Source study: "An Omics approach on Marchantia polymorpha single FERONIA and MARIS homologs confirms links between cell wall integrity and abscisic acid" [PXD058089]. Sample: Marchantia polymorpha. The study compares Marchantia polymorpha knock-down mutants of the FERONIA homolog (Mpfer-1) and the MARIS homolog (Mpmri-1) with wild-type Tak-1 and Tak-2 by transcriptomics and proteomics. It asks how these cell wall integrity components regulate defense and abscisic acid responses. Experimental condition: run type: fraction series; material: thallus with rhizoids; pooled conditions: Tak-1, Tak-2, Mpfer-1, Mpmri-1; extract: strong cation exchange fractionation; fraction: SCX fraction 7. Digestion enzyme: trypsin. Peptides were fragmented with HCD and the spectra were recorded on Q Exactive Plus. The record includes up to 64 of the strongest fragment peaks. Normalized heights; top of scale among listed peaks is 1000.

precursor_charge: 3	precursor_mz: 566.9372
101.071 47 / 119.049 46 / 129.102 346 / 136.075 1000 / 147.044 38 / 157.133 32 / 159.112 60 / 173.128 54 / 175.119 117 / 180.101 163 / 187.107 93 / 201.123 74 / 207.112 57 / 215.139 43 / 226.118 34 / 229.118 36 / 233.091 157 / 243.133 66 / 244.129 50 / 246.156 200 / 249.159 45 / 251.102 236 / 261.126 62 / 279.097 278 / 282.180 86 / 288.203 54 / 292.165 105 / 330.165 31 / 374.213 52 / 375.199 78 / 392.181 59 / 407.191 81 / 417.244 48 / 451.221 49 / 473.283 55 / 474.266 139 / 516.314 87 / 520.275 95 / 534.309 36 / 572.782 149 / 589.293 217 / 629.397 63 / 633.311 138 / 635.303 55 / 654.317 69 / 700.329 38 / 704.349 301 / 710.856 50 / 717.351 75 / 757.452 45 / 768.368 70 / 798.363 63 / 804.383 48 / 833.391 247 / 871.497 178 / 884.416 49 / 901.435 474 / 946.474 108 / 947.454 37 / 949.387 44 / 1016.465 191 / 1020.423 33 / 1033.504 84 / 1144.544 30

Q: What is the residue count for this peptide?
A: 14 residues long.

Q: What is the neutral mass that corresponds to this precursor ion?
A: M = (m/z − 1.00728) × 3 = 1697.790 Da.

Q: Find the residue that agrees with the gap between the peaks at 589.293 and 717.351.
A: Measured gap 128.058 versus residue mass 128.059: a match to glutamine (Q).

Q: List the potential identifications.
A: YDLYKDPSQDVEAR
Est. probability: 99%

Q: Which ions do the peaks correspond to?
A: 101.071 (Q immonium), 136.075 (Y immonium), 175.119 (y1), 201.123 (int. DL-CO), 229.118 (int. DL), 244.129 (int. KD), 246.156 (y2), 251.102 (a2), 279.097 (b2), 292.165 (int. YK), 375.199 (y3), 392.181 (b3), 407.191 (int. YKD), 451.221 (y8++), 474.266 (y4), 520.275 (int. DLYK), 572.782 (y10++), 589.293 (y5), 654.317 (y11++), 700.329 (y6-NH3), 710.856 (y12++), 717.351 (y6), 768.368 (y13++), 798.363 (b6), 804.383 (y7), 884.416 (y8-NH3), 901.435 (y8), 1016.465 (y9)

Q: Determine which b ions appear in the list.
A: b2, b3 and b6.